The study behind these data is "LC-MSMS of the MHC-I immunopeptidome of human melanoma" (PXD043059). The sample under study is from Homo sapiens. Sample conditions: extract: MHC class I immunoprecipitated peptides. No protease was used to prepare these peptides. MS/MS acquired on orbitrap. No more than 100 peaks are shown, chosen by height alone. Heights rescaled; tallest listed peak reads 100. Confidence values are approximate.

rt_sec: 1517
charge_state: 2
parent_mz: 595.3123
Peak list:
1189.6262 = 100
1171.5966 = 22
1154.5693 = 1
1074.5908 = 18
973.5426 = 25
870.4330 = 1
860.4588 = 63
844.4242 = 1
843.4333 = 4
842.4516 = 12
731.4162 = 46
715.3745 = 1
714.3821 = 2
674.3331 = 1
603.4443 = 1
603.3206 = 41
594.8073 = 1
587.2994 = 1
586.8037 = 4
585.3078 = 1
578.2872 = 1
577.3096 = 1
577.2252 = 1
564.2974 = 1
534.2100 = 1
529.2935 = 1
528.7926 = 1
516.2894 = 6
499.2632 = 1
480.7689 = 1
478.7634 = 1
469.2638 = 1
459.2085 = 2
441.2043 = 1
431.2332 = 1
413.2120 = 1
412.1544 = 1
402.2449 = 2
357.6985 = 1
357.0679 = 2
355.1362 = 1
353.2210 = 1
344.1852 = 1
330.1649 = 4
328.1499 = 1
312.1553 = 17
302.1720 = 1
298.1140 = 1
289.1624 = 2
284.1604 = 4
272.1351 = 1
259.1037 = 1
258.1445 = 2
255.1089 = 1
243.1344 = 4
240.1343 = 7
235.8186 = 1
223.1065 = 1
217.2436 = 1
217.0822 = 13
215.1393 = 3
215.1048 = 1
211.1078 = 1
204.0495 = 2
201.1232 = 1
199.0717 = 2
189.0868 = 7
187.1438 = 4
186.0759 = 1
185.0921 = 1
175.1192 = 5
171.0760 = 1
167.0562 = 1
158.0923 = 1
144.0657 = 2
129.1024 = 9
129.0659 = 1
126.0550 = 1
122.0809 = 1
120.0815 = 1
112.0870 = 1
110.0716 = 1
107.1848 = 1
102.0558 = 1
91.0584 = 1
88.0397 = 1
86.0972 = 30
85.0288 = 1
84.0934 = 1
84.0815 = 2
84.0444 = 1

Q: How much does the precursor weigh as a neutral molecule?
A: 1188.610 Da; that is (m/z − 1.00728) times 2.

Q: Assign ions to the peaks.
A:
175.1192	y1 +R
289.1624	y2 +N
402.2449	y3 +L
516.2894	y4 +N
603.3206	y5 +S
731.4162	y6 +K
860.4588	y7 +E
973.5426	y8 +I
1074.5908	y9 +T
217.0822	b2 +DT
330.1649	b3 +I
459.2085	b4 +E
674.3331	b6 +KS
158.0923	y1-17
272.1351	y2-17
499.2632	y4-17
585.3078	y5-18
357.6985	y6-17^2+
842.4516	y7-18
843.4333	y7-17
478.7634	y8-17^2+
528.7926	y9-18^2+
199.0717	b2-18
312.1553	b3-18
88.0397	a1
189.0868	a2
302.1720	a3
586.8037	p-17^2+
187.1438	internal TI-28
215.1393	internal TI
240.1343	internal EK-18
243.1344	internal IE
258.1445	internal EK
84.0444	imm(E-18)
84.0815	imm(K-17)
86.0972	imm(L/I)
102.0558	imm(E)
112.0870	imm(R-17)

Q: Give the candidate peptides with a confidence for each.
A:
#1 DTIEKSNLNR | 99%

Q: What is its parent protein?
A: Ubiquitin-like modifier-activating enzyme 1 (UBA1, P22314), residues 506 to 515.

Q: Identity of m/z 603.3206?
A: The ion at m/z 603.3206 is y5, corresponding to the last 5 residues (SNLNR), charge 1+.

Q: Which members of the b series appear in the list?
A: b2, b3, b4 and b6.